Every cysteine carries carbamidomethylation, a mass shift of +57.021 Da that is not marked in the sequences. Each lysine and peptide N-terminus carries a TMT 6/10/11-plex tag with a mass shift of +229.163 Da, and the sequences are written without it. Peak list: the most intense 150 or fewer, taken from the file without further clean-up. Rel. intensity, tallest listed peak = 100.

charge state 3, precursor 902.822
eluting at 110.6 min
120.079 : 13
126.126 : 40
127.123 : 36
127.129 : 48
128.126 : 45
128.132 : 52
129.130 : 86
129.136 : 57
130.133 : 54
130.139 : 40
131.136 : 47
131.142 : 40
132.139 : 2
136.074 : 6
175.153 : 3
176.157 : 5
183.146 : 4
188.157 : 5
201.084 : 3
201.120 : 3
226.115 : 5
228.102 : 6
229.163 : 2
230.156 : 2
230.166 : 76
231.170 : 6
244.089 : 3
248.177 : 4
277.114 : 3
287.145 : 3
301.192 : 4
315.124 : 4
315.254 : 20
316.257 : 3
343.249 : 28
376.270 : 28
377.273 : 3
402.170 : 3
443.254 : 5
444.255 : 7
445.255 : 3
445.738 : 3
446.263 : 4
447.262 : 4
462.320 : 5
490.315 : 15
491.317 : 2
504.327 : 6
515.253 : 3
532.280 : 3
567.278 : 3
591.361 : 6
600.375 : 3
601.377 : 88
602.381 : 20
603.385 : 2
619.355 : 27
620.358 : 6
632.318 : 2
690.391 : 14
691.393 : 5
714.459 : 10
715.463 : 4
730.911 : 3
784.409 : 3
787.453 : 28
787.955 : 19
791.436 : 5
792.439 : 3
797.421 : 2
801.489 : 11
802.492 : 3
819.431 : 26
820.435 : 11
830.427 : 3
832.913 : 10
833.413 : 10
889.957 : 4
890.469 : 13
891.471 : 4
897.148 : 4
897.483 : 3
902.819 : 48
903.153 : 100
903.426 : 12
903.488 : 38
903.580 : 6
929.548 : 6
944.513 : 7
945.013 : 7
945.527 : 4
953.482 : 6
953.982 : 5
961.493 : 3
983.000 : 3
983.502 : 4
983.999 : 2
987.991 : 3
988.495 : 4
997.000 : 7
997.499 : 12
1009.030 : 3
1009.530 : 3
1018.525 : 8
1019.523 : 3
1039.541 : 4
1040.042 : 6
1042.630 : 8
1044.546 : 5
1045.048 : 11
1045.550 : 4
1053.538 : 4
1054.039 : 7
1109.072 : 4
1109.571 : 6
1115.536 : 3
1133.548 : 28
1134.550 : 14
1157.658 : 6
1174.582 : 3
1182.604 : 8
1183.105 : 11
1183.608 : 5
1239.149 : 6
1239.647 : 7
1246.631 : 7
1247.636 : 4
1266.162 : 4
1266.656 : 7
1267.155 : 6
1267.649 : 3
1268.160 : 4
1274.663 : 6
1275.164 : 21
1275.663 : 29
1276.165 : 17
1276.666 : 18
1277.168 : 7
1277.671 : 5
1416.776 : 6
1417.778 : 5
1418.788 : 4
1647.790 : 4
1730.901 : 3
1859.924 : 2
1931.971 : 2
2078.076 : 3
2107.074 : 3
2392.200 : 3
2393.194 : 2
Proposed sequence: LFEAEAQDLFRDIQSLPQK, 99%
Modifications: only the fixed ones
Chemical formula: C117[13C]8H198N28[15N]2O36
Calculated monoisotopic mass: 2705.4794 Da
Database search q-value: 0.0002
Measured neutral mass: 2705.444 Da
Annotation: y1 376.270; y2 504.327; y3 601.377; y3^2 301.192; y4 714.459; y5 801.489; y6 929.548; y7 1042.630; y8 1157.658; y10^2 730.911; y11^2 787.453; y14^2 944.513; y15^2 1009.030; y16^2 1044.546; y17^2 1109.072; y18^2 1182.604; b1 343.249; b2 490.315; b3 619.355; b4 690.391; b5 819.431; b6 890.469; b7 1018.525; b8 1133.548; b9 1246.631; b12^2 832.913; b14^2 953.482; b15^2 997.000; b16^2 1053.538; b8-H2O 1115.536; b12-NH3 1647.790; b15-H2O^2 987.991; a1 315.254; a2 462.320; a3 591.361; a5 791.436; p-NH3^3 897.148; p^3 902.819; EA internal 201.084; SL internal 201.120; PQ internal 226.115; QD internal 244.089; FE internal 277.114; AQD internal 315.124; DLFR internal 532.280; Imm-F 120.079; whole tag 230.166; reporter ion 126.126; reporter ion 127.123; reporter ion 127.129; reporter ion 128.126; reporter ion 128.132; reporter ion 129.130; reporter ion 129.136; reporter ion 130.133; reporter ion 130.139; reporter ion 131.136; reporter ion 131.142; reporter ion iso1 132.139; whole tag iso1 231.170; a1 iso1 316.257; y1 iso1 377.273; b2 iso1 491.317; y3 iso1 602.381; y3 iso2 603.385; b3 iso1 620.358; b4 iso1 691.393; y4 iso1 715.463; y11^2 iso1 787.955; a5 iso1 792.439; y5 iso1 802.492; b5 iso1 820.435; b12^2 iso1 833.413; b6 iso1 891.471; p-NH3^3 iso1 897.483; p^3 iso1 903.153; p^3 iso2 903.488; y14^2 iso1 945.013; b14^2 iso1 953.982; b15-H2O^2 iso1 988.495; b15^2 iso1 997.499; y15^2 iso1 1009.530; b7 iso1 1019.523; y16^2 iso1 1045.048; y16^2 iso2 1045.550; b16^2 iso1 1054.039; y17^2 iso1 1109.571; b8 iso1 1134.550; y18^2 iso1 1183.105; y18^2 iso2 1183.608; b9 iso1 1247.636

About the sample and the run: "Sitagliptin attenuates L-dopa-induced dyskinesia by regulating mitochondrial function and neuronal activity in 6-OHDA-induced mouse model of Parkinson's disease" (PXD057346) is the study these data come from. The material is from Mus musculus. The sample: run type: fraction series; material: striatum; mixed conditions: vehicle + L-dopa and sitagliptin + L-dopa; fraction: fraction 11. The peptides result from digestion with trypsin. Mass spectrometer: Orbitrap Exploris 240. Fragmentation method: HCD.